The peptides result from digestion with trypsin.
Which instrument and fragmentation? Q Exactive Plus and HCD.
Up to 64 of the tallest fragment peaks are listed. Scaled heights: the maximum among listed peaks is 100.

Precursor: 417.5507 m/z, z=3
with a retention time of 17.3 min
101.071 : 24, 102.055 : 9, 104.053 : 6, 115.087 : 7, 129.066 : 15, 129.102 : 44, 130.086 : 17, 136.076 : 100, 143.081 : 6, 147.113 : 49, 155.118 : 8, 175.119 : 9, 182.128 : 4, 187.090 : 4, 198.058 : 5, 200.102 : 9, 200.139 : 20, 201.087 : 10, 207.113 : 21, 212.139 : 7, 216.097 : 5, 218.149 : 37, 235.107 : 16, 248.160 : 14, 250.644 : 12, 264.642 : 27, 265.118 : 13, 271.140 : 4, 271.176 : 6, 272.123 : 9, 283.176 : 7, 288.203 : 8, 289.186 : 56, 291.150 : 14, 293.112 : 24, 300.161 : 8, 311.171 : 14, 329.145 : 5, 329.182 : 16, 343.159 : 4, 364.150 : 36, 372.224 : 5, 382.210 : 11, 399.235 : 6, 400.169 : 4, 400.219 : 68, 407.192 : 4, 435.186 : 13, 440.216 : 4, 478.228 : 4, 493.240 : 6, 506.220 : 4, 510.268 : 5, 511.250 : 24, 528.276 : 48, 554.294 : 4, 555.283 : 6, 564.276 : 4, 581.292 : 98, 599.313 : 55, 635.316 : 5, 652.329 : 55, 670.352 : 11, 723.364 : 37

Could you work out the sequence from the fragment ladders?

A precursor at m/z 417.5507 with charge 3+ means a neutral mass of 1249.630 Da.

y ions in order from the C-terminus, measured from water plus a proton (19.018):
y1 147.113: +128.095 = K
y2 218.149: +71.036 = A
y3 289.186: +71.037 = A
y5 581.292: +292.106 = a gap that fits E + Y (order open)
y6 652.329: +71.037 = A
y7 723.364: +71.035 = A
End of the y ladder to MH+: 527.27 = a gap, not read here

b series, N-terminal end first, starting from the mass of a proton (1.007):
b2 200.139: +199.132 = a gap that fits A + K (order open)
b3 329.182: +129.043 = E
b4 400.219: +71.037 = A
b5 528.276: +128.057 = Q
b6 599.313: +71.037 = A
b7 670.352: +71.039 = A

Partial sequence: <199.132>EAQAA<292.106>AAK.

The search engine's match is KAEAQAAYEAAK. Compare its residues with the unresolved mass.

199.132: KA, 199.132 by calculation
292.106: YE, 292.106 by calculation
Whole peptide: calculated 1249.630 Da, measured 1249.630.

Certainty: confident
Labelled peaks: immonium Y = 136.076, y5 = 581.292, b4 = 400.219, y3 = 289.186, b6 = 599.313, y6 = 652.329, y1 = 147.113, b5 = 528.276, y1-H2O = 129.102, y2 = 218.149, y7 = 723.364, internal AYE = 364.150, b5^2+ = 264.642, internal YE = 293.112, b5-NH3 = 511.250, immonium Q = 101.071, internal AY-CO = 207.113, b2 = 200.139, y1-NH3 = 130.086, internal AY = 235.107, b3 = 329.182, b3-H2O = 311.171, y5^2+ = 291.150, internal AAYE = 435.186, internal YE-CO = 265.118, b4-H2O = 382.210, b7 = 670.352, internal AE = 201.087, internal AEA = 272.123, internal AQ = 200.102, immonium E = 102.055, b6^2+ = 300.161, internal AA-CO = 115.087, y3-H2O = 271.176, internal AA = 143.081, internal EAQ = 329.145, b5-H2O = 510.268, a4 = 372.224, b2-H2O = 182.128, internal AQA = 271.140